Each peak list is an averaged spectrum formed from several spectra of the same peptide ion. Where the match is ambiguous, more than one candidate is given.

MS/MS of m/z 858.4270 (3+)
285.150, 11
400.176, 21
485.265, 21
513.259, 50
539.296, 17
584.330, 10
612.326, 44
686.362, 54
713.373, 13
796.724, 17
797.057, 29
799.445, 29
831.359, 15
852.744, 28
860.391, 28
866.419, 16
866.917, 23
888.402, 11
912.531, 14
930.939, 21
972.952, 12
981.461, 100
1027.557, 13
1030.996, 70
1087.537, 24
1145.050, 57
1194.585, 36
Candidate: GQVDLVTETDKAC(+57.02)EDLIFNHLR
Match probability: 99%
Runners-up: none
Modified residues: carbamidomethylation on C13 | Share of listed intensity explained: 95% | Order not fixed by the main ion series: G1-Q2, T9-E14, N19-R22
Peaks accounted for: 539.296: y4 | 686.362: y5 | 799.445: y6 | 912.531: y7 | 1027.557: y8 | 866.419: y14++ | 930.939: y15++ | 981.461: y16++ | 1030.996: y17++ | 1087.537: y18++ | 1145.050: y19++ | 1194.585: y20++ | 796.724: y20+++ | 285.150: b3 | 400.176: b4 | 513.259: b5 | 612.326: b6 | 713.373: b7 | 831.359: b15++ | 972.952: y16-NH3++ | 485.265: a5 | 584.330: a6 | 852.744: precursor-NH3+++ | 797.057: y20+++ isotope | 866.917: y14++ isotope

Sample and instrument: The origin of the sample is Zea mays. The spectra were recorded with CID fragmentation.